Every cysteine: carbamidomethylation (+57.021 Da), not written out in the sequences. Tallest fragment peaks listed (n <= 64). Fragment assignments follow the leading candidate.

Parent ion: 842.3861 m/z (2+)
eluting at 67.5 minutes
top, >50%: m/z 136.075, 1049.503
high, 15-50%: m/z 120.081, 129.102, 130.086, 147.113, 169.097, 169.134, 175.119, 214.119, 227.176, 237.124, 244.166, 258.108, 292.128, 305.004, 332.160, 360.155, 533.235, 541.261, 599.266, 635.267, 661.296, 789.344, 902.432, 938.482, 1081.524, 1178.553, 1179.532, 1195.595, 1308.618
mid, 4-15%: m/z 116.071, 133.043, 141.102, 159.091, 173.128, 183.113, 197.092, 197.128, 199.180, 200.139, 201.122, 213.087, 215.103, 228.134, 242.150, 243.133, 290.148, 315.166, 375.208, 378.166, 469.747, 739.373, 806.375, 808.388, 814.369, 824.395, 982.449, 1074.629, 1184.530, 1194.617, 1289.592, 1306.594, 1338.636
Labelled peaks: 175.119 -> y1, 290.148 -> y2, 533.235 -> y4, 661.296 -> y5, 789.344 -> y6, 902.432 -> y7, 1049.503 -> y8, 1178.553 -> y9, 1306.594 -> y10, 215.103 -> b2, 378.166 -> b3, 635.267 -> b5, 1289.592 -> y10-NH3, 197.092 -> b2-H2O, 360.155 -> b3-H2O, 242.150 -> int IQ, 258.108 -> int QE, 292.128 -> int YQ, 120.081 -> immonium F, 136.075 -> immonium Y
Possible identities:
1) (ac)-ATYQEFIQQNEDR, probability 99%
Mods: acetylation on the N-terminus | Chemical formula: C72H106N20O27 | Monoisotopic mass: 1682.7536 Da | Precursor error: +2.4 ppm | Explained intensity: 46% | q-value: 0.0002 | Neutral mass: 1682.758 Da | Stretches of unproven order: A1-T2, N10-E11

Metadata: Peptides were generated by digestion with trypsin. Fragment spectra were generated by HCD and measured on Q Exactive HF-X.